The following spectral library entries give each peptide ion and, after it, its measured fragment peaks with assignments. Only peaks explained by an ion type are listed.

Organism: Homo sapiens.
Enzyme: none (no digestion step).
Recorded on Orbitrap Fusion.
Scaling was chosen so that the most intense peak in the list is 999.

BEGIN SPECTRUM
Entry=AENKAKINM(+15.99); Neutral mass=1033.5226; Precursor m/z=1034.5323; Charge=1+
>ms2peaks
200.1393;59 KA internal / 201.0872;125 b2 / 243.1458;306 NK internal / 280.0969;77 y2 /
315.1306;175 b3 / 425.2137;75 b4-H2O / 426.1993;68 b4-NH3 / 441.3167;63 KAKI internal /
443.2258;254 b4 / 457.2774;144 y4-CH4SO / 496.2519;493 b5-H2O / 497.2365;187 b5-NH3 /
514.2621;999 b5 / 521.2756;359 y4 / 592.3132;245 y5 / 625.3332;70 b6-NH3 /
642.3591;508 b6 / 656.4097;76 y6-CH4SO / 720.4019;59 y6 / 727.4467;168 a7 /
737.4304;756 b7-H2O / 738.4143;83 b7-NH3 / 755.4407;675 b7 / 834.4512;62 y7 /
841.4904;84 a8 / 852.4587;86 b8-NH3 / 869.4875;328 b8 / 970.5361;658 parent-CH4SO
END SPECTRUM
Chance of being right: 99%

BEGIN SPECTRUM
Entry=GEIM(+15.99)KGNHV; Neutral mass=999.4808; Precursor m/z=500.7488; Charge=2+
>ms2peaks
110.0712;332 H immonium / 159.0767;405 a2 / 187.0715;552 b2 / 255.1455;347 y2 /
300.1550;233 b3 / 309.1314;111 GNH internal / 351.1740;112 y6^2 / 407.7160;157 y7^2 /
409.1835;168 y4-NH3 / 426.2103;421 y4 / 437.2265;153 KGNH internal / 537.2785;206 y5-NH3 /
554.3047;647 y5 / 637.3425;999 y6-CH4SO / 682.3523;117 b7-CH4SO / 701.3405;409 y6 /
746.3497;123 b7 / 750.4266;620 y7-CH4SO / 814.4252;178 y7 / 819.4117;287 b8-CH4SO /
883.4099;145 b8 / 1000.4896;244 parent
END SPECTRUM
Chance of being right: 99%

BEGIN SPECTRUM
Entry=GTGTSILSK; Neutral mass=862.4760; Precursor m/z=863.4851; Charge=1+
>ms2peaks
147.1127;211 y1 / 159.0765;116 b2 / 201.1236;191 SI internal / 234.1451;481 y2 /
299.1354;194 b4-H2O / 317.1458;179 b4 / 329.2195;101 y3-H2O / 347.2292;999 y3 /
386.1669;625 b5-H2O / 404.1777;237 b5 / 460.3130;407 y4 / 489.2674;557 a6 /
499.2509;870 b6-H2O / 517.2604;133 b6 / 547.3440;322 y5 / 612.3351;362 b7-H2O /
705.4125;143 y7 / 845.4724;333 parent-H2O
END SPECTRUM
Chance of being right: 99%

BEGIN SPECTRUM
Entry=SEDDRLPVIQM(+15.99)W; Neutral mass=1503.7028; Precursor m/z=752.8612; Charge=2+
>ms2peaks
159.0918;165 W immonium / 189.0871;50 a2 / 205.0973;154 y1 / 242.1503;104 IQ internal /
276.1014;64 QM(+15.99) internal / 288.1349;215 y2-CH4SO / 352.1330;413 y2 / 398.1848;48 b7-H2O^2 /
407.1912;45 b7^2 / 462.1811;261 y3-H2O / 603.2374;364 b5 / 688.3286;172 a6 /
716.3236;353 b6 / 720.8638;167 parent-CH4SO^2 / 789.3995;88 y6 / 813.3771;53 b7 /
884.4476;571 a8 / 912.4435;999 b8 / 997.5337;839 a9 / 1025.5286;981 b9 /
1125.5928;227 a10 / 1153.5864;590 b10 / 1236.6265;73 b11-CH4SO
END SPECTRUM
Chance of being right: 98%

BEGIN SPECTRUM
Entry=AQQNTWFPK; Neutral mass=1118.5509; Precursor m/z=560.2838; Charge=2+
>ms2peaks
101.0712;114 Q immonium / 129.1023;298 y1-H2O / 147.1130;215 y1 / 159.0920;303 W immonium /
183.0771;331 b2-NH3 / 200.1036;379 b2 / 226.1555;101 y2-H2O / 244.1658;999 y2 /
288.1360;112 TW internal / 391.2353;662 y3 / 402.1783;77 NTW internal / 577.3132;113 y4 /
678.3621;82 y5 / 792.4050;173 y6 / 902.4531;123 y7-H2O / 903.4369;342 y7-NH3 /
920.4659;501 y7 / 1031.4968;147 y8-NH3
END SPECTRUM
Chance of being right: 99%